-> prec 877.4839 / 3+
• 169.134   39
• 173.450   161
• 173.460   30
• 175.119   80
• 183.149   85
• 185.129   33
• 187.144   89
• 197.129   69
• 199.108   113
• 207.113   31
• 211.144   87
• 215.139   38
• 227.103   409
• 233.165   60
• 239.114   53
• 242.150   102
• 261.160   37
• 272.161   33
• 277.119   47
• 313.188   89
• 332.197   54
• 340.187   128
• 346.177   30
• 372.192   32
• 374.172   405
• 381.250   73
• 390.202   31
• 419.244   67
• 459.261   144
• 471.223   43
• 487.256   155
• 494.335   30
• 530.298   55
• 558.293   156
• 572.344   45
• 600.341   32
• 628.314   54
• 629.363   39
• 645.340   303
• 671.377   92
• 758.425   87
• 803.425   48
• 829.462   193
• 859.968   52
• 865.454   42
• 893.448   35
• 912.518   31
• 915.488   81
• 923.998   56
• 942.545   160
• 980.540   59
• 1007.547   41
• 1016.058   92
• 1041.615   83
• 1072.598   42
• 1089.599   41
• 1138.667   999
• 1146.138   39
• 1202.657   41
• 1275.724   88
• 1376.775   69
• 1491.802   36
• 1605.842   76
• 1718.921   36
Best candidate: IPEFIAIQLNDTHPVIAIPELMR
Conf.: very strong, 99%
Not ruled out: -
PTMs: none
Monoisotopic mass: 2629.4302 Da
Error: -0.1 ppm
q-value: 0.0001
Neutral mass: 2629.430 Da
Order not fixed by the main ion series: I1-P2, P19-E20, L21-M22
Identified fragments:
169.134,int PV-CO
175.119,y1
183.149,a2
185.129,int IA
197.129,int PV
199.108,int PE-CO
211.144,b2
227.103,int PE
233.165,int FI-CO
239.114,int TH
242.150,int IQ
261.160,int FI
277.119,int EF
313.188,int AIQ
332.197,int FIA
340.187,b3
372.192,int EFI-H2O
374.172,int PEF
381.250,int PVIA
390.202,int EFI
419.244,y3
459.261,a4
471.223,int QLND
487.256,b4
494.335,int PVIAI
558.293,int PEFIA
572.344,a5
600.341,b5
628.314,y5-NH3
629.363,y11-H2O++
645.340,y5
671.377,b6
758.425,y6
803.425,y14++
829.462,y7
859.968,y15++
912.518,b8
915.488,y16-NH3++
923.998,y16++
942.545,y8
980.540,y17++
1007.547,y18-NH3++
1016.058,y18++
1041.615,y9
1072.598,y19++
1138.667,y10
1146.138,y20++
1275.724,y11
1376.775,y12
1491.802,y13
1605.842,y14
1718.921,y15

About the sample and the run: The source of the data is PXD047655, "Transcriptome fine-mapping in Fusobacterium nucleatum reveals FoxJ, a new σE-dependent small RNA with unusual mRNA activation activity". The origin of the sample is Fusobacterium nucleatum subsp. nucleatum ATCC 23726. Recorded for this sample: strain: ATCC 23726; material: cells; genome: NZ_CP028109.1. Cleavage enzyme: trypsin. For these measurements the instrument was Orbitrap Fusion and fragmentation was done by HCD.